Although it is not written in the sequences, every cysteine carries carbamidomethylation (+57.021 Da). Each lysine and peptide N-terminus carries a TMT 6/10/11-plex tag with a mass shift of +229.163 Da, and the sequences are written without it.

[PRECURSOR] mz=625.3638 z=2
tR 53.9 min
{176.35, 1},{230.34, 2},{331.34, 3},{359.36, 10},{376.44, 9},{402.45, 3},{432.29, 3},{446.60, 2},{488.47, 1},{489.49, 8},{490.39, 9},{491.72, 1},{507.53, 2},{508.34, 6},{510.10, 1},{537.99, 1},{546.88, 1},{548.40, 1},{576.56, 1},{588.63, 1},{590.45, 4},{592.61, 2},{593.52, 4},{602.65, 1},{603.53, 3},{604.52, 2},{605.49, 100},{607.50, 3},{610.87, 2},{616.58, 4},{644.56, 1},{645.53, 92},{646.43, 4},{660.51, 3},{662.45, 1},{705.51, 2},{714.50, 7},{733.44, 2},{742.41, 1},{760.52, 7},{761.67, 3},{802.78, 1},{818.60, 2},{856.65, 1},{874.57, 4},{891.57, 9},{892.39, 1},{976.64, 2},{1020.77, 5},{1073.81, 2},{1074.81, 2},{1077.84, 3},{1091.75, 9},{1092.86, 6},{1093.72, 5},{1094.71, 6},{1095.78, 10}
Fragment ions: 331.34 a(1), 359.36 b(1), 376.44 y(1), 489.49 y(2), 490.39 b(2), 605.49 b(3), 616.58 p-18(2+), 645.53 y(4), 646.43 y(4) isotope, 662.45 b(4), 760.52 y(5), 761.67 y(5) isotope, 891.57 y(6), 892.39 y(6) isotope
ID: EMN(deam)GVLK (confidence 0.85) or MEDGVLK (confidence 0.10)
The evidence is split between these peptides.
PTMs: deamidation on N3
Chemical formula: C49[13C]8H98N10[15N]2O16S
Mass error: -1.8 ppm
Explained intensity: 67%
Cleavages seen: 6 of 6
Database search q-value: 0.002
Protein match: Malonyl-CoA decarboxylase, mitochondrial (Mlycd, Q99J39)
Order not fixed by the main ion series: none

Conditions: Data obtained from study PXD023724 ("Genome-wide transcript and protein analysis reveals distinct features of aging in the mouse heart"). Derived from Mus musculus. The sample: strain: Diversity Outbred; material: heart; mixed in run: 10 mice of ages 6, 12 and 18 months, both sexes. Digestion protease: trypsin. MS2 spectra: CID, acquired on Orbitrap Fusion. Low-resolution MS/MS; allow 0.5 m/z on fragment masses.